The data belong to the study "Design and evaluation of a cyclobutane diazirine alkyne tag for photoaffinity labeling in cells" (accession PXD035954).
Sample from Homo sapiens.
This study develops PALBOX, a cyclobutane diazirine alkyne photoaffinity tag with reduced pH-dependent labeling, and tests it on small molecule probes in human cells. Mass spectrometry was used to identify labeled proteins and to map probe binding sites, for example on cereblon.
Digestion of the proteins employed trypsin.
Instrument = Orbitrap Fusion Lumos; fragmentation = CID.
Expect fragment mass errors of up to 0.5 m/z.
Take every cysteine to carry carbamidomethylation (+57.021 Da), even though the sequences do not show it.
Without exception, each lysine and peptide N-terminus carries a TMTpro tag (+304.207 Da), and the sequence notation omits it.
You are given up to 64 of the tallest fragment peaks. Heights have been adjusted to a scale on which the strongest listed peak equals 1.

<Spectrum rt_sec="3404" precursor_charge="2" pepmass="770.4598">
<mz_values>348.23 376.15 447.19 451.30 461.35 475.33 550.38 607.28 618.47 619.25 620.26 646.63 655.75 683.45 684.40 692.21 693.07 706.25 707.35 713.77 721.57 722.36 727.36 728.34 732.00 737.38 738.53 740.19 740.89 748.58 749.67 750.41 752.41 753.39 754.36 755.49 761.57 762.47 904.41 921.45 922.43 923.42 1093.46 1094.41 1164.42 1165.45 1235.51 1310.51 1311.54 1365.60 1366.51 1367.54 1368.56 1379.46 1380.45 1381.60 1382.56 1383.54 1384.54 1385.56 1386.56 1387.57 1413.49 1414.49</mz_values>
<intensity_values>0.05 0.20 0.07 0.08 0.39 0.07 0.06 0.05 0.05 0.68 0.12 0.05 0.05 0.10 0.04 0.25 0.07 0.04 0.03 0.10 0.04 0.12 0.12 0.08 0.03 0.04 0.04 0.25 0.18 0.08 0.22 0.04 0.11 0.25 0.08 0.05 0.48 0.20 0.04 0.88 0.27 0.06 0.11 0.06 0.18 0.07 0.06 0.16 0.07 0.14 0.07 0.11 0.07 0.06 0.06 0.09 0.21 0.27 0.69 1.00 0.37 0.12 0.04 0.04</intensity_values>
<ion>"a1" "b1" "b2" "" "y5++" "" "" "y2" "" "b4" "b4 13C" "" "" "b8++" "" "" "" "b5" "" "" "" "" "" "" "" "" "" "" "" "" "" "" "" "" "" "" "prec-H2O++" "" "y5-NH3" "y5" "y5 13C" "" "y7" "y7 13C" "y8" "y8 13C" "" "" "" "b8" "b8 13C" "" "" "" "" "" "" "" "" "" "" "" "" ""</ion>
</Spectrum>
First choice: AAGDSNLKR
Confidence: 98%
Modifications: only the fixed ones; Theoretical neutral mass: 1538.9026 Da; Backbone bonds with an ion: 6 of 8; Protein: Aldehyde dehydrogenase X, mitochondrial (ALDH1B1, P30837); Protein's organism: Homo sapiens; Observed mass: 1538.905 Da; Order not fixed by the main ion series: G3-D4, N6-L7